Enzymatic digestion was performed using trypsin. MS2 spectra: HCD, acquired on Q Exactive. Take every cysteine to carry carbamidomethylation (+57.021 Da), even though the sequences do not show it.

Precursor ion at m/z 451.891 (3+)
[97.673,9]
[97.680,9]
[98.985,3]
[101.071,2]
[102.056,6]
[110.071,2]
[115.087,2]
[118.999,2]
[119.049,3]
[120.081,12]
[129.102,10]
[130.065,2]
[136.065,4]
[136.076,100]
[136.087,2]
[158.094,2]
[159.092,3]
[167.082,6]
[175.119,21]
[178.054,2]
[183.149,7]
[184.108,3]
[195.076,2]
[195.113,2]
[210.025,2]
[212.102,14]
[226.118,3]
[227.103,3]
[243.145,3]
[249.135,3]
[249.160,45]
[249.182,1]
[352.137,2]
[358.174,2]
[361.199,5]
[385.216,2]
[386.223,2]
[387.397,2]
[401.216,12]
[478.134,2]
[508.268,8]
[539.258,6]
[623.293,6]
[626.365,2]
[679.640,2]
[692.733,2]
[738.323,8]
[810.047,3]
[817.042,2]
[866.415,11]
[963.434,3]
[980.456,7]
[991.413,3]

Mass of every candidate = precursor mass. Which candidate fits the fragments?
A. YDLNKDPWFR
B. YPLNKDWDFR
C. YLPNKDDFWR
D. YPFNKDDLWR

C, peptide YLPNKDDFWR. In terms of matched b and y ions, the counts are 2 for A, 5 for B, 8 for C and 2 for D.

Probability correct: 99%
Marked peaks:
imm Y 136.076
a2 249.160
y1 175.119
internal PN 212.102
imm F 120.081
y6 866.415
y5 738.323
y3 508.268
y7 980.456
y8^2+ 539.258
y4 623.293
y2 361.199
y7-17 963.434
imm W 159.092
internal PN-28 184.108
internal NK 243.145
internal NKD 358.174
y1-17 158.094